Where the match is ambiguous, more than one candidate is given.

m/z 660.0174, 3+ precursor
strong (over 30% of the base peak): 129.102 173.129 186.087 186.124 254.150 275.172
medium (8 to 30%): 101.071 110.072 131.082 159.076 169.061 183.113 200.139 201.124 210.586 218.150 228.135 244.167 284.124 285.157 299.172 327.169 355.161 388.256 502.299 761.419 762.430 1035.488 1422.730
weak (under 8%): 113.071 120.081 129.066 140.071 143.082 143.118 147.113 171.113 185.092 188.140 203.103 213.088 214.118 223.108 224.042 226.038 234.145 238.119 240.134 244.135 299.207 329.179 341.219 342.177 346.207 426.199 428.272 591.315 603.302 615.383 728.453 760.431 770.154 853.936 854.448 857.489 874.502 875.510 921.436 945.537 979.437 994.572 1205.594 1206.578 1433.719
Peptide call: ASIGQVGNEQHELINIGKA (firm, 99%)
Mods: none | Molecular formula: C84H140N26O29 | Theoretical neutral mass: 1977.0280 Da | Mass error: +1.2 ppm | Matched intensity: 37% | Backbone bonds with an ion: 10 of 18 | Protein: Large ribosomal subunit protein uL2 (rplB, P42919) | Protein's organism: Bacillus subtilis | Precursor neutral mass: 1977.030 Da | Order not shown by the fragments: A1-S2, Q5-V6, G7-Q10, H11-L13, K18-A19
Ions assigned: immonium Q (101.071), immonium H (110.072), a2+ (131.082), b2+ (159.076), y2-H2O+ (200.139), y2-NH3+ (201.124), y2+ (218.150), a3+ (244.167), b3-H2O+ (254.150), y3+ (275.172), int(GQV) (285.157), int(IGQ) (299.172), int(IGK) (299.207), b4+ (329.179), int(LIN) (341.219), int(GQVG) (342.177), y4+ (388.256), y5+ (502.299), y6+ (615.383), y16++ (853.936), y9+ (994.572), y13+ (1422.730)

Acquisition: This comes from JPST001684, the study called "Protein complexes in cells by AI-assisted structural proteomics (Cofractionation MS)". Taxonomy: Bacillus subtilis subsp. subtilis str. 168. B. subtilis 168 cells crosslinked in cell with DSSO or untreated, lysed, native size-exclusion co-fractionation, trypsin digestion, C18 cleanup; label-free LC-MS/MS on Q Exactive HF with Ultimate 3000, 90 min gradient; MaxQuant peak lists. Sample conditions: strain: 168. The protein sample was treated with trypsin for digestion.